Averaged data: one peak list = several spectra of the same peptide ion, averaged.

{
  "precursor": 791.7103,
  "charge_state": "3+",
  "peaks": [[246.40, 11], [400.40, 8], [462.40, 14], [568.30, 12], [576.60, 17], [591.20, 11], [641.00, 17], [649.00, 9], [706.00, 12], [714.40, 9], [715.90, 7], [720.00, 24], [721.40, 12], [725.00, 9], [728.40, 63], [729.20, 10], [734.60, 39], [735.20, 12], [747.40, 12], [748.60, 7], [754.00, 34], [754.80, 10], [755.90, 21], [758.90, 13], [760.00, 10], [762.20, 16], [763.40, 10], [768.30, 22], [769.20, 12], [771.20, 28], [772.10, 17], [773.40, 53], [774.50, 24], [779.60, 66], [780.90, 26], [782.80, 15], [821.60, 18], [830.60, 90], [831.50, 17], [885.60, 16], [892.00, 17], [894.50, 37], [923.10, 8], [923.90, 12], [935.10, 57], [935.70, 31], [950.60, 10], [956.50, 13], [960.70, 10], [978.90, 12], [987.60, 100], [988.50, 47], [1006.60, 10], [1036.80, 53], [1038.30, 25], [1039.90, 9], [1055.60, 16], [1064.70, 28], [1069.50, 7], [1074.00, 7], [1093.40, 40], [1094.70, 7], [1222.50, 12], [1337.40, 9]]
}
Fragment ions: y(4) = 462.40, y(5) +E = 591.20, y(8) +SQE = 935.10, y(9) +A = 1006.60, y(10) +S = 1093.40, y(11) +E = 1222.50, y(12) +D = 1337.40, y(15)++ +PPK = 830.60, y(16)++ +K = 894.50, y(18)++ +GE = 987.60, y(19)++ +V = 1036.80, y(20)+++ +Q = 734.60, y(21)+++ +T = 768.30, b(7) = 714.40, b(11)++ = 576.60, b(12)++ +E = 641.00, b(14)++ +SA = 720.00, b(17)++ +SQE = 892.00, b(18)++ +E = 956.50, b(20)++ +SE = 1064.70, b(6)-H2O = 568.30, b(20)-H2O++ = 1055.60
Sequences that fit:
1. ATQVGEKPPKDESASQEESEAR (confidence 99%)
Mods: none; Formula: C96H157N29O41

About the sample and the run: Derived from Rattus norvegicus. Fragmented using CID. Expect fragment mass errors of up to 0.5 m/z.